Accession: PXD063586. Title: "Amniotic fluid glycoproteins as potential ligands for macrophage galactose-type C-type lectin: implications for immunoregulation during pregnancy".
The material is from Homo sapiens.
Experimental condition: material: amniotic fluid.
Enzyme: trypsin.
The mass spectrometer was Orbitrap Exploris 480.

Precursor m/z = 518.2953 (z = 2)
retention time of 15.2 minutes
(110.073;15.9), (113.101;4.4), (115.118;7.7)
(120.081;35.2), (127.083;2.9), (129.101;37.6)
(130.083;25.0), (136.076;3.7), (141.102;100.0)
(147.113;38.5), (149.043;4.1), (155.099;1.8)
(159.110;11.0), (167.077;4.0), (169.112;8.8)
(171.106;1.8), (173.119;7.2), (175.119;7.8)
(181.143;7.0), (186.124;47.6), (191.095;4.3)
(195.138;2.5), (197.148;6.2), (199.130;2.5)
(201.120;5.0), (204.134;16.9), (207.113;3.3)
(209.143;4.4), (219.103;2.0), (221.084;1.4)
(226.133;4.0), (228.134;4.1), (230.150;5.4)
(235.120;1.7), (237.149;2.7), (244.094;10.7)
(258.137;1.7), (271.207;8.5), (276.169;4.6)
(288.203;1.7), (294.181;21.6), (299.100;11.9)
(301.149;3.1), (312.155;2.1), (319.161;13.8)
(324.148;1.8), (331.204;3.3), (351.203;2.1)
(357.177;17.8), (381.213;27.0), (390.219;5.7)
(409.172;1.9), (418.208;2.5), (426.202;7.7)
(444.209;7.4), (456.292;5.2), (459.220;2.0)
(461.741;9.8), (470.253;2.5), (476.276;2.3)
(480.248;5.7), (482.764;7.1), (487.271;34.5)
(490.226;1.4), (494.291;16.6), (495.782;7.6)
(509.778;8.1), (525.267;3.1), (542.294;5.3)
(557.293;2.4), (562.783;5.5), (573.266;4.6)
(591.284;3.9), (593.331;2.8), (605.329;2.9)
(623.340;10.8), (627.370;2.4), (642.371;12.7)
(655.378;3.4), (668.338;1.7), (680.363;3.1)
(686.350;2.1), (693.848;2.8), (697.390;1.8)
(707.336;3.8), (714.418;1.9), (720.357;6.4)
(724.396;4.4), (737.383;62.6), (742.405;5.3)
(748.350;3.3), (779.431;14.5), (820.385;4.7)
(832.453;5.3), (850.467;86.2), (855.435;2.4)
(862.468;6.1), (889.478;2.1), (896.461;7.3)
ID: K[+57.0215]LNELSFK - 55%; [+57.0215]-KLNELSFK - 35%
Too few site-determining ions to place the modification firmly.
Protein: Apolipoprotein B-100 (APOB, P04114) | Protein positions: 2403-2410 | Protein's organism: Homo sapiens | Neutral mass: 1034.576 Da
Annotated peaks (first sequence): 147.113 -> y1, 294.181 -> y2, 381.213 -> y3, 623.340 -> y5, 737.383 -> y6, 850.467 -> y7, 542.294 -> b4, 655.378 -> b5, 742.405 -> b6, 889.478 -> b7, 129.101 -> y1-H2O, 276.169 -> y2-H2O, 605.329 -> y5-H2O, 720.357 -> y6-NH3, 832.453 -> y7-H2O, 525.267 -> b4-NH3, 724.396 -> b6-H2O, 714.418 -> a6, 509.778 -> precursor-NH3 2+, 357.177 -> int(LNE), 444.209 -> int(NELS), 120.081 -> Imm-F